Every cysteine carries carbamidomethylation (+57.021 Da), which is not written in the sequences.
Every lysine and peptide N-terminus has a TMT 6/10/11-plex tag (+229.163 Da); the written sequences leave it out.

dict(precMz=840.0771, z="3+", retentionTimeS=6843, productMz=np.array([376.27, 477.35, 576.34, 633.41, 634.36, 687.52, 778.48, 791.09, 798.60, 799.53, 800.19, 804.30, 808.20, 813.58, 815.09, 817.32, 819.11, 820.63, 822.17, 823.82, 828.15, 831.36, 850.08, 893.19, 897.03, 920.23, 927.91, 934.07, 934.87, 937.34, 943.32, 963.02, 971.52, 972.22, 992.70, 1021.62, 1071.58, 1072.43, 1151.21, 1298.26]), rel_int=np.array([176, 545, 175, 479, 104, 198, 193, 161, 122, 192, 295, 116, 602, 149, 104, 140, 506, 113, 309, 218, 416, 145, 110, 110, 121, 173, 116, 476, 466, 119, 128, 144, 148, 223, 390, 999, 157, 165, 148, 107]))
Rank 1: NDEAYAEEFGNETWGVTK - near certain
Precursor error: +1.2 ppm
Intensity explained: 53%
Backbone bonds with an ion: 10 of 17
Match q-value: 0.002
From protein: Calreticulin (CALR, P27797)
Species: Homo sapiens
Stretches of unproven order: N1-Y5, G10-E12
Peaks accounted for:
| m/z | ion |
|---|---|
| 1021.62 | b16++ |
| 477.35 | y2 |
| 819.11 | y5 |
| 633.41 | y4 |
| 822.17 | b5 |
| 800.19 | b12++ |
| 972.22 | b15++ |
| 376.27 | y1 |
| 576.34 | y3 |
| 920.23 | y6 |
| 1072.43 | b17++ |
| 813.58 | y12++ |
| 1151.21 | b8 |
| 963.02 | b15-H2O++ |
| 943.32 | b14++ |
| 804.30 | b5-H2O or y12-H2O++ |
| 893.19 | b6 |
| 850.08 | b13++ |
| 1298.26 | b9 |
| 634.36 | y4 iso1 |

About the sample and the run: In terms of species, the sample is from Homo sapiens. The digesting enzyme was trypsin. Fragmentation was carried out by CID, with Orbitrap Fusion as the instrument. Expect fragment mass errors of up to 0.5 m/z.